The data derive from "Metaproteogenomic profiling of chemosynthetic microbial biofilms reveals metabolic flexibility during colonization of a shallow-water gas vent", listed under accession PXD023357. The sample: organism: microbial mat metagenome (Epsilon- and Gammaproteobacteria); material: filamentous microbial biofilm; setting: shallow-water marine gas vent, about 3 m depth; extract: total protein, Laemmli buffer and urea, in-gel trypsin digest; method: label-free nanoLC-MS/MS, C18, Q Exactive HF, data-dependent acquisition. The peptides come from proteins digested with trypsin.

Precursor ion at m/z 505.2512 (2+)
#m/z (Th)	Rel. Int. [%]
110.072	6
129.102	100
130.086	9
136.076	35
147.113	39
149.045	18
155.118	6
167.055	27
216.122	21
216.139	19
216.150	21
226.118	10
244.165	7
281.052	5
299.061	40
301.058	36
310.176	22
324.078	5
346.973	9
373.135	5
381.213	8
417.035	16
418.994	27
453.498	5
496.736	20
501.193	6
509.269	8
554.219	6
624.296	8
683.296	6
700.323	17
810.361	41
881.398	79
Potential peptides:
1. KAGEDQAYK (confident)
Molecular formula: C43H68N12O16; Calculated mass: 1008.4876 Da; Error: +0.2 ppm; Intensity explained: 58%; Measured neutral mass: 1008.488 Da; Residues the ladder does not order: G3-E4
Annotated peaks: y1 = 147.11 | y2 = 310.18 | y3 = 381.21 | y4 = 509.27 | y5 = 624.30 | y7 = 810.36 | y8 = 881.40 | b7 = 700.32 | y1-H2O = 129.10 | y1-NH3 = 130.09 | b7-NH3 = 683.30 | precursor-NH3++ = 496.74 | internal EDQ = 373.14 | imm. Y = 136.08